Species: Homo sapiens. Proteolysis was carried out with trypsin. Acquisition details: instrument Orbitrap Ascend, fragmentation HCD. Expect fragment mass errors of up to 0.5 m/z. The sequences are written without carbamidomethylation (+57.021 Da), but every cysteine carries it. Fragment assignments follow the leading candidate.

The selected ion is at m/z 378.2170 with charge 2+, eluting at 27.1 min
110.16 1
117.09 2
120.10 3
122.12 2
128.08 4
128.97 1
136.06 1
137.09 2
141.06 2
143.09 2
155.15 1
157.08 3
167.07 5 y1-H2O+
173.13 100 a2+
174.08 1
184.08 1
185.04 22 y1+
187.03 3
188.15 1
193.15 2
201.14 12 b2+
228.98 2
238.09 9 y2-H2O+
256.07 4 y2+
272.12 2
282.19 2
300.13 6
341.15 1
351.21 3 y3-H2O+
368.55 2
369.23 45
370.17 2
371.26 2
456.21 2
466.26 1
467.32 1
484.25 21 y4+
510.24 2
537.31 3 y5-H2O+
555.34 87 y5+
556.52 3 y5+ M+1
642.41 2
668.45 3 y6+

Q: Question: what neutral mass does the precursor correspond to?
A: Subtract 1.00728 from the m/z and multiply the result by 2: 754.419 Da.

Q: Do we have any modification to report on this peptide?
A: Yes, modified as follows: a heavy SILAC label on R7.

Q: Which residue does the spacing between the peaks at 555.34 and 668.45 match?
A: The separation is 113.11, consistent with leucine or isoleucine (L/I) at residue mass 113.08.

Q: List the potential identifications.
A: {"SLADIAR[+10.0083]": "99%"}

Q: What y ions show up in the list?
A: y1, y2, y4, y5 and y6.